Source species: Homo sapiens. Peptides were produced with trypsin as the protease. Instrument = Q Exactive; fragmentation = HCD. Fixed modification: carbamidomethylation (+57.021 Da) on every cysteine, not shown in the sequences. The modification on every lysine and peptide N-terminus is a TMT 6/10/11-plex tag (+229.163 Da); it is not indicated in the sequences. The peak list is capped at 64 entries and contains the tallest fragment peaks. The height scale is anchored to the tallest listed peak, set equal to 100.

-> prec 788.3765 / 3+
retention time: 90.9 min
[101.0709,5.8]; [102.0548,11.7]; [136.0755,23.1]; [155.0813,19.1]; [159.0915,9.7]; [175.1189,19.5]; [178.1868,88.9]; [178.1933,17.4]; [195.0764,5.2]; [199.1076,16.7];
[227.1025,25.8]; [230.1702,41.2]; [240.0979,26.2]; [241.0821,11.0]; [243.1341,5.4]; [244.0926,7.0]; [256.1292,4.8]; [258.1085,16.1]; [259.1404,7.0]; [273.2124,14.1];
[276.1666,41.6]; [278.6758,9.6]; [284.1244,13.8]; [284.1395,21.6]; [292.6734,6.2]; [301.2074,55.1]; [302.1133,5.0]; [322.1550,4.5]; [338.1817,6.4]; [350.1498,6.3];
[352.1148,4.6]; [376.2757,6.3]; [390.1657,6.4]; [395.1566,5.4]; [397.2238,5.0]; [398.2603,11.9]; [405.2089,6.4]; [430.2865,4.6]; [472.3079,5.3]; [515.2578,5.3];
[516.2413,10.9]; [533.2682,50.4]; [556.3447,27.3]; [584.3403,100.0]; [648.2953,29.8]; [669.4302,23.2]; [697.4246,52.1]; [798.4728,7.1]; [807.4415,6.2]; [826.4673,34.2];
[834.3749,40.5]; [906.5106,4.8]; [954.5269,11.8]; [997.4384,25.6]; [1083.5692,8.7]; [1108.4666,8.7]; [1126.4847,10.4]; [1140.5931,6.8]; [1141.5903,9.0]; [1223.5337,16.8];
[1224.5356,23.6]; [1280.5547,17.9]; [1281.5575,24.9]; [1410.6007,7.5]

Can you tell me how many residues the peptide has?
Length: 17 residues.

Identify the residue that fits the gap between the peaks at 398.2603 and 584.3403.
Measured gap 186.0800 versus residue mass 186.0793: a match to tryptophan (W).

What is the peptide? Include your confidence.
APWIEQEGPEYWDQETR
Reliability: 99%

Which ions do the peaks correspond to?
101.0709,imm(Q)
102.0548,imm(E)
136.0755,imm(Y)
155.0813,internal GP
159.0915,imm(W)
175.1189,y1
199.1076,internal PE-CO
227.1025,internal PE
230.1702,cleaved tag
240.0979,internal EQ-H2O
243.1341,internal IE
244.0926,internal DQ
258.1085,internal EQ
259.1404,y2-NH3
273.2124,a1
276.1666,y2
284.1244,internal EGP
284.1395,internal PW
301.2074,b1
302.1133,internal WD
322.1550,internal YW-CO
350.1498,internal YW
390.1657,internal PEY
397.2238,internal PWI
398.2603,b2
405.2089,y3
515.2578,y4-H2O
516.2413,y4-NH3
533.2682,y4
556.3447,a3
584.3403,b3
648.2953,y5
669.4302,a4
697.4246,b4
798.4728,a5
826.4673,b5
834.3749,y6
954.5269,b6
997.4384,y7
1083.5692,b7
1108.4666,y8-H2O
1126.4847,y8
1140.5931,b8
1141.5903,b8 isotope
1223.5337,y9
1224.5356,y9 isotope
1280.5547,y10
1281.5575,y10 isotope

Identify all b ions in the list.
b1, b2, b3, b4, b5, b6, b7 and b8.

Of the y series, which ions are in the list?
y1, y2, y3, y4, y5, y6, y7, y8, y9 and y10.